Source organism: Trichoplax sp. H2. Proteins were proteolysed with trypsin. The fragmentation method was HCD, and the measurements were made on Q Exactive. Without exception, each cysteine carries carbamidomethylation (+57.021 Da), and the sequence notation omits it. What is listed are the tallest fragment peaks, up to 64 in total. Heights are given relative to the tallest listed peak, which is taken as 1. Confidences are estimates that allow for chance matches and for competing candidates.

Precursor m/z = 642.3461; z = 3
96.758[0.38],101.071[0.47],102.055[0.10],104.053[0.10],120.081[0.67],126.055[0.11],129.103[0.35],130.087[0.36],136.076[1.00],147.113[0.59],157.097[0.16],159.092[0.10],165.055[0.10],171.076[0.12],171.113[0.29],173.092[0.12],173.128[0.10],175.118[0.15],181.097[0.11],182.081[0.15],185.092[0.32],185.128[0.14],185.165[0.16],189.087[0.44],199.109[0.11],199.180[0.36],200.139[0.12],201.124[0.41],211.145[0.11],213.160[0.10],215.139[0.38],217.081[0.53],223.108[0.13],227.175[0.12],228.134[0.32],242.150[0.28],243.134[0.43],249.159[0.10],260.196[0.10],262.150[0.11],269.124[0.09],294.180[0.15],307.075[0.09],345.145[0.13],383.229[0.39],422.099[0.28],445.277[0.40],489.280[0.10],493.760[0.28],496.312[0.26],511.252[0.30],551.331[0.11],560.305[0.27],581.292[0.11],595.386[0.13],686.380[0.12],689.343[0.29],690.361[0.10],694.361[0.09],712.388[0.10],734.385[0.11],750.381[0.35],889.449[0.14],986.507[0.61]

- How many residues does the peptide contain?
  The peptide has 18 residues.

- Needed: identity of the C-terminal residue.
  The residue is lysine (K).

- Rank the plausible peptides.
  SEPTLALVQPSIEDGQLK (almost certain, 99%)

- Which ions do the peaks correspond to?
  y_9: 986.507
y_1: 147.113
b_2: 217.081
immonium Q: 101.071
a_2: 189.087
y_4: 445.277
int PTLA: 383.229
y_1-NH3: 130.087
y_1-H2O: 129.103
y_6: 689.343
y_9++: 493.760
y_5: 560.305
int PTLAL: 496.312
y_8: 889.449
b_6-H2O: 581.292
y_2: 260.196
immonium E: 102.055
b_7: 712.388

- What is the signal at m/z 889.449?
  The peak at m/z 889.449 is the ion y_8, which here means the last 8 residues (SIEDGQLK), charge 1+.

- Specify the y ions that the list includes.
  y1, y2, y4, y5, y6, y8 and y9.

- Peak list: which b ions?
  b2 and b7.

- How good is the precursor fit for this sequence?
  Calculation gives m/z 642.3457, hence an error of +0.6 ppm.